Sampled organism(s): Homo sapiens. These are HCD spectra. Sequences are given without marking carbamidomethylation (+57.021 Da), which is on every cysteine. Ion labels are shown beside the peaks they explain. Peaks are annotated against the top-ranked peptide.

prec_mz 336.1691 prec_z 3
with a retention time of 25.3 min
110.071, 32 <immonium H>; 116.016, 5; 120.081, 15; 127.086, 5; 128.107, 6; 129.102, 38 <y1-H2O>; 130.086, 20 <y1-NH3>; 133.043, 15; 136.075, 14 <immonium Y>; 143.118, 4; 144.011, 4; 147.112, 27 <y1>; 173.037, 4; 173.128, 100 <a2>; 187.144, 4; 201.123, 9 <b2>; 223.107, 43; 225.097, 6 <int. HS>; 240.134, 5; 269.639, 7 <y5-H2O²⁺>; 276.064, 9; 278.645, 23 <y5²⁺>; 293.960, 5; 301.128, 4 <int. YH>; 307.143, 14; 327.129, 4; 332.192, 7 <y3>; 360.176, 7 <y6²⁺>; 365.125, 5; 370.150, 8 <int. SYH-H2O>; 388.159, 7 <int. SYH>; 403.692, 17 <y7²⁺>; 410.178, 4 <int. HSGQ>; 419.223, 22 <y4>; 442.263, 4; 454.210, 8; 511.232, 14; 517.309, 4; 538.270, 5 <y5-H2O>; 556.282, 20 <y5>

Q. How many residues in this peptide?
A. Peptide length = 9 residues.

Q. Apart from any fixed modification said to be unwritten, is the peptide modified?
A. Negative.

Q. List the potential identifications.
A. SLSYHSGQK
Reliability: 0.99

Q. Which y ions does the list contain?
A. y1, y3, y4, y5, y6 and y7.